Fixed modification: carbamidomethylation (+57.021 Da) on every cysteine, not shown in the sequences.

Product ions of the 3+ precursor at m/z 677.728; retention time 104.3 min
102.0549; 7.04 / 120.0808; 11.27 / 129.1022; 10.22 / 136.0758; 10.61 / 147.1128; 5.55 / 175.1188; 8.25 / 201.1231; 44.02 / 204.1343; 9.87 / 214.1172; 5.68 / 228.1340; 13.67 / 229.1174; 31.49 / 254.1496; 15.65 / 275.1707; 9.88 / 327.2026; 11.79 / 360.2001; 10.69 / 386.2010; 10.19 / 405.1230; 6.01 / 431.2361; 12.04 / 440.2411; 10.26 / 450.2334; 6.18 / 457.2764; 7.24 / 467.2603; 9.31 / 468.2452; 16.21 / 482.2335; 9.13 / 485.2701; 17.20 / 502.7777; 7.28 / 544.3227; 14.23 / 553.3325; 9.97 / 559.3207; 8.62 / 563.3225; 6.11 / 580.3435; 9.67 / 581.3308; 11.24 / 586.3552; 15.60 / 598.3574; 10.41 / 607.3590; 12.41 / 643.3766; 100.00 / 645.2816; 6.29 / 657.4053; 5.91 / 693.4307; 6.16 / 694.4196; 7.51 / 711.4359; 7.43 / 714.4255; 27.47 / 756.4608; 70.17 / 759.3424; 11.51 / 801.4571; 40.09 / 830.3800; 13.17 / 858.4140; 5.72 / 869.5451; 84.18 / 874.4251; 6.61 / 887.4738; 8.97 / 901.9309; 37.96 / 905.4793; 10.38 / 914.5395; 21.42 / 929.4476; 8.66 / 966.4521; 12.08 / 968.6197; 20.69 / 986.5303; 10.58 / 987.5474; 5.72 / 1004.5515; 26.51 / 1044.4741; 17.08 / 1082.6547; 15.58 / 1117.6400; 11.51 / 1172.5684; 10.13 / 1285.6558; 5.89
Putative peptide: LATHLAPGGSVILSGILAGQR
ID confidence: confident
Modified residues: none
Chemical formula: C90H155N27O26
Theoretical neutral mass: 2030.1637 Da
Bonds covered: 11 of 20
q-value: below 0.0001
Observed mass: 2030.162 Da
Stretches of unproven order: L1-A6, P7-S10, G19-Q20
Matched peaks:
  175.1188 y1
  360.2001 y3
  431.2361 y4
  544.3227 y5
  657.4053 y6
  714.4255 y7
  801.4571 y8
  914.5395 y9
  607.3590 b6
  905.4793 b10
  1004.5515 b11
  502.7777 b11^2
  1117.6400 b12
  559.3207 b12^2
  598.3574 y12-H2O^2
  887.4738 b10-H2O
  986.5303 b11-H2O
Likely interfering peptide: GTLNVLLGPTLAGK, 2+, precursor 677.41. Ions: y1 147.1128, y2 204.1343, y3 275.1707, b4 386.2010, b5 485.2701, y6 586.3552, y7 643.3766, b7 711.4359, y8 756.4608, y9 869.5451, y10 968.6197, y11 1082.6547

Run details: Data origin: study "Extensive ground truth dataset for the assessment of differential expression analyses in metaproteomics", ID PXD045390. The proteins underwent trypsin digestion. Spectra from Orbitrap Exploris 480, fragmentation method HCD.